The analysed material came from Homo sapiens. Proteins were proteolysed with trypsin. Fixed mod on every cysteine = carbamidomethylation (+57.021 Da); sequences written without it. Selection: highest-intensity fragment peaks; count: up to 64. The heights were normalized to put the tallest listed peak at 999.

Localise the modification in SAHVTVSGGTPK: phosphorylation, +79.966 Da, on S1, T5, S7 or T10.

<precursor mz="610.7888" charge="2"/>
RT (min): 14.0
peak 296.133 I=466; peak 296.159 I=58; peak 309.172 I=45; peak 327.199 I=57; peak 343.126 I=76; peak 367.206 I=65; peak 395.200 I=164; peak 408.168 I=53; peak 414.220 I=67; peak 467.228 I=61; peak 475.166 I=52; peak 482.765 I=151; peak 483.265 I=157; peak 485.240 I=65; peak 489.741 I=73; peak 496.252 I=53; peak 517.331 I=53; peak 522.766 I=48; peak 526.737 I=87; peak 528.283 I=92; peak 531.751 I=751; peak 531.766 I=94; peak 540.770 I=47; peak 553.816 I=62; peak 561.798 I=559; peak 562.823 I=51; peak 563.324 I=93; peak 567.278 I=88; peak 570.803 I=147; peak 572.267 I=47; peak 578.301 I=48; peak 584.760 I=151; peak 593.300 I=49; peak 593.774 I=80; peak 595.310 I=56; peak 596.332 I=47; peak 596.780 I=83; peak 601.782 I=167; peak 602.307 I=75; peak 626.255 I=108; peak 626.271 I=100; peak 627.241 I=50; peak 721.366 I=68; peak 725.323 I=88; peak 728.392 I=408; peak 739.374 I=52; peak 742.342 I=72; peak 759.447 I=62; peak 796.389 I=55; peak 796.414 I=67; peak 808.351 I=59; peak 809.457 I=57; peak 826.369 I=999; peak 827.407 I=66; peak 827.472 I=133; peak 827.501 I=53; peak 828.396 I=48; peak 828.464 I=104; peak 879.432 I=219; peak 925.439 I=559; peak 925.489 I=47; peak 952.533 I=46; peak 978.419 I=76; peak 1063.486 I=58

SAHVTVSGGT[+79.9663]PK, modified at T10. What is seen for b8 at 739.374 and b9 at 796.389 fits T10 and does not fit S7. Modification at T10 explains b6 at 595.310, y6 at 626.255 and y7 at 725.323; modification at T5 does not. Take y10++ at 531.751, y8 at 826.369 and y9 at 925.439: this evidence fits T10 and not S1.

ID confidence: 95%
Marked peaks:
- b3, 296.133
- y3-H3PO4, 327.199
- a4, 367.206
- b4, 395.200
- y10-H3PO4++, 482.765
- y10-H3PO4++ 13C, 483.265
- b5, 496.252
- y6-H3PO4, 528.283
- y10++, 531.751
- parent-H3PO4++, 561.798
- y11++, 567.278
- b6, 595.310
- parent-H2O++, 601.782
- y6, 626.255
- b8-H2O, 721.366
- y7, 725.323
- y8-H3PO4, 728.392
- b8, 739.374
- b9, 796.389
- y8-H2O, 808.351
- y8, 826.369
- y9-H3PO4, 827.472
- b10-H3PO4, 879.432
- y9, 925.439